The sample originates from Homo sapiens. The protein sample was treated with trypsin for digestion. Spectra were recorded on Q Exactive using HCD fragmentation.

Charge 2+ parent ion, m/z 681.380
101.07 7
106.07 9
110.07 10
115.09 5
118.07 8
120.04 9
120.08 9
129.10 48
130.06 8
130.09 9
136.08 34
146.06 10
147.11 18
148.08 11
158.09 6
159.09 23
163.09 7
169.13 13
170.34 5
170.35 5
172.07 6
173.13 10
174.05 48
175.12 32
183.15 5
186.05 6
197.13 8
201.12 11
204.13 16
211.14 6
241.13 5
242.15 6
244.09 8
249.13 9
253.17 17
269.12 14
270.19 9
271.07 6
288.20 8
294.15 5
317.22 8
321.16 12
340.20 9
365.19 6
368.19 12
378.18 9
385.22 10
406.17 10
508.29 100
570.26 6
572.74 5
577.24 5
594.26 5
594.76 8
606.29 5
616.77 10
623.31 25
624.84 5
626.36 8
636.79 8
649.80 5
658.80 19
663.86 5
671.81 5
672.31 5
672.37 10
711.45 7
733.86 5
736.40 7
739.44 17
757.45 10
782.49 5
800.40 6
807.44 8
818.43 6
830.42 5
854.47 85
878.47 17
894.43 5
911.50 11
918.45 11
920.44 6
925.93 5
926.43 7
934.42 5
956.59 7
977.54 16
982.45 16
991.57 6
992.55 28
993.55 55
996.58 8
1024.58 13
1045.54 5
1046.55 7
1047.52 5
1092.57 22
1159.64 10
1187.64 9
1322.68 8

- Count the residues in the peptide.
  The peptide is 12 residues long.

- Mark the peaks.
  175.12 y1 | 508.29 y4 | 623.31 y5 | 736.40 y6 | 807.44 y7 | 878.47 y8 | 977.54 y9 | 1092.57 y10 | 624.84 y11(2+) | 270.19 b2 | 385.22 b3 | 626.36 b6 | 739.44 b7 | 854.47 b8 | 911.50 b9 | 1024.58 b10 | 1187.64 b11 | 158.09 y1-NH3 | 321.16 y2-NH3 | 606.29 y5-NH3 | 253.17 b2-NH3 | 368.19 b3-NH3 | 711.45 a7 | 996.58 a10 | 1159.64 a11 | 672.37 precursor-H2O(2+) | 242.15 int. VAA | 136.08 imm(Y)

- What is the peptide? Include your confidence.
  {"LRDVAALN[Deamidated]GLYR": 0.99}

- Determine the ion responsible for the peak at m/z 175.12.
  m/z 175.12 corresponds to y1, i.e. the last residue (R), charge 1+.

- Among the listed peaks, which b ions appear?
  b2, b3, b6, b7, b8, b9, b10 and b11.